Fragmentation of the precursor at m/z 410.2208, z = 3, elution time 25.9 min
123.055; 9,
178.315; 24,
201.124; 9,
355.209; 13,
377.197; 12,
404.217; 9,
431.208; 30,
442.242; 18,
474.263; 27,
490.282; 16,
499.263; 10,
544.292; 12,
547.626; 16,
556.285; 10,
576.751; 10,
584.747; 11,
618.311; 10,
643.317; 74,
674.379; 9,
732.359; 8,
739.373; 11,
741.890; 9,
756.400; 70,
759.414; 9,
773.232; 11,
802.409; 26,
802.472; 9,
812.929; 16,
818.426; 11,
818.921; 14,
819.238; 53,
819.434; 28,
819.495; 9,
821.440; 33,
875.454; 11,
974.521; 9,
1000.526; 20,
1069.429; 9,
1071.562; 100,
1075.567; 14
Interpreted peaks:
* 377.197 = y3
* 490.282 = y4
* 474.263 = z4
* 674.379 = z6
* 875.454 = z9
* 974.521 = z10
* 1075.567 = z11
* 739.373 = b8
* 355.209 = c3
* 442.242 = c4
* 499.263 = c5
* 556.285 = c6
* 643.317 = c7
* 756.400 = c8
* 1000.526 = c10
* 1071.562 = c11
* 404.217 = p-H2O³⁺
* 201.124 = internal-TV
Call: HTVSGGSLLMAR, probability 99%
Modifications: none
Molecular formula: C51H89N17O16S
Calculated mass: 1227.6394 Da
Intensity explained: 54%
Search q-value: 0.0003
From protein: Roundabout homolog 4 (ROBO4, Q8WZ75)
Precursor neutral mass: 1227.641 Da
Order taken from the database: none

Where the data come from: Sample from Homo sapiens. Experimental condition: method: Orbitrap Fusion Lumos, trypsin digest, EThcD. Enzyme used for proteolysis: trypsin. Ions fragmented via EThcD.